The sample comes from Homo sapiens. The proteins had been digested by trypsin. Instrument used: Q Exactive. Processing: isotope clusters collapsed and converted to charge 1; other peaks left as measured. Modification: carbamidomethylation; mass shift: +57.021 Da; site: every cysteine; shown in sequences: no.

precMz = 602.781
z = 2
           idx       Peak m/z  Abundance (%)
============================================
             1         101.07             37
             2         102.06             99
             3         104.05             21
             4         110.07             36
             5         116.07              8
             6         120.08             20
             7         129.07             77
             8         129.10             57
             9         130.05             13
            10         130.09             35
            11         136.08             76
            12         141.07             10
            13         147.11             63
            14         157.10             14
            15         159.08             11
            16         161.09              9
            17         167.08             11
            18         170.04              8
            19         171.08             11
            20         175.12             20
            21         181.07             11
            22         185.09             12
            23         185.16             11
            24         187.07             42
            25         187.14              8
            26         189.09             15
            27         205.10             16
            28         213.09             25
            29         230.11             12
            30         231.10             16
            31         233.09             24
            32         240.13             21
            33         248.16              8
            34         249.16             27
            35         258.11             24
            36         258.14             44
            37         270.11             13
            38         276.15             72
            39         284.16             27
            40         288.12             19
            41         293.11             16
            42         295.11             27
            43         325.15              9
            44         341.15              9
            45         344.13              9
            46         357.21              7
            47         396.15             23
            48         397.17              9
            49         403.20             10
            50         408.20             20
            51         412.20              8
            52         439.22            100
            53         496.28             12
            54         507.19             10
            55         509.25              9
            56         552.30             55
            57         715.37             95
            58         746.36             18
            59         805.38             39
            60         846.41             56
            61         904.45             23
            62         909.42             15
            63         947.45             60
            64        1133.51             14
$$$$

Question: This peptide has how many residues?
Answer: Residues: 10.

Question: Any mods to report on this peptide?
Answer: No, there is none to report.

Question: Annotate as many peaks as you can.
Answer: y1 147.11 | y2 276.15 | y3 439.22 | y4 552.30 | y5 715.37 | y6 846.41 | y7 947.45 | y9 1133.51 | b2 129.07 | b3 258.11 | y1-H2O 129.10 | y1-NH3 130.09 | y2-H2O 258.14 | b4-H2O 341.15 | a2 101.07 | a3 230.11 | int GE-CO 159.08 | int GE 187.07 | int TM-CO 205.10 | int ET-H2O 213.09 | int ET 231.10 | int TM 233.09 | int GET-H2O 270.11 | int GET 288.12 | int YE 293.11 | int MY 295.11 | int MYL 408.20 | int TMYL 509.25 | imm. E 102.06 | imm. M 104.05 | imm. Y 136.08

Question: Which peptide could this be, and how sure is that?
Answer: {"AGETMYLYEK": "99%"}

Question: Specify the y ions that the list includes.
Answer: y1, y2, y3, y4, y5, y6, y7 and y9.

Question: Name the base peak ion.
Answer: m/z 439.22, ion y3, the last 3 residues (YEK), charge 1+.

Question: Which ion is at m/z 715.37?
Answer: m/z 715.37 = y5; the last 5 residues (YLYEK), charge 1+.

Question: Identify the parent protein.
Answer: Protein ECT2 (ECT2, Q9H8V3), residues 347 to 356.